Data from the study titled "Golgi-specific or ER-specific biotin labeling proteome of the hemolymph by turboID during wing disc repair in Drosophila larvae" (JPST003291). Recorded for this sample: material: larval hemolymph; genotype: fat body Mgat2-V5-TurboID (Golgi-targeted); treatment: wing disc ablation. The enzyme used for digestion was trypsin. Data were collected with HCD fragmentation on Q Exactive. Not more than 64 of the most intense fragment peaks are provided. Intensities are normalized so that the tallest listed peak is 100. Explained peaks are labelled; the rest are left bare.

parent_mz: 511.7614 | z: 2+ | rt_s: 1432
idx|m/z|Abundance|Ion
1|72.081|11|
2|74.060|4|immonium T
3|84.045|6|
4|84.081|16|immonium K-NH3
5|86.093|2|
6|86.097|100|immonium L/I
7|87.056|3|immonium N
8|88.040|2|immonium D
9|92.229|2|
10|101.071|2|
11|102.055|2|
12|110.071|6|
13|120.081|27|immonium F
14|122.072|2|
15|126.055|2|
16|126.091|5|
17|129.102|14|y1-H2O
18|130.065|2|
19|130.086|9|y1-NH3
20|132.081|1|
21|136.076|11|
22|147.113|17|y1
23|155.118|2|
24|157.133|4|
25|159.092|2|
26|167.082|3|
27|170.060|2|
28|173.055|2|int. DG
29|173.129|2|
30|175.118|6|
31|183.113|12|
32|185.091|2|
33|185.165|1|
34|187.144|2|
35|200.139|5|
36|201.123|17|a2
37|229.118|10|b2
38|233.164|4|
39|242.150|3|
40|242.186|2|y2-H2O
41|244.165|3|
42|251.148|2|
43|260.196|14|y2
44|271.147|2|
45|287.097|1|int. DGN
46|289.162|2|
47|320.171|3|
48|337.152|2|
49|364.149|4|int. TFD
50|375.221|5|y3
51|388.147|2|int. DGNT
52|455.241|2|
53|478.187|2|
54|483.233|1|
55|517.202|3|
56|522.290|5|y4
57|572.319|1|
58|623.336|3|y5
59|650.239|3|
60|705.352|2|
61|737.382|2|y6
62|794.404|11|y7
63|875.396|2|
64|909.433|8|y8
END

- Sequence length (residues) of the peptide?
  Length: 9 residues.

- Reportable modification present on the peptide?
  None to report.

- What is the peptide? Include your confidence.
  LDGNTFDLK
Chance of being right: 0.99

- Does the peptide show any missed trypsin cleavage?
  No, none.

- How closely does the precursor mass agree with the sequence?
  theoretical_mz=511.7613; error=+0.2 ppm.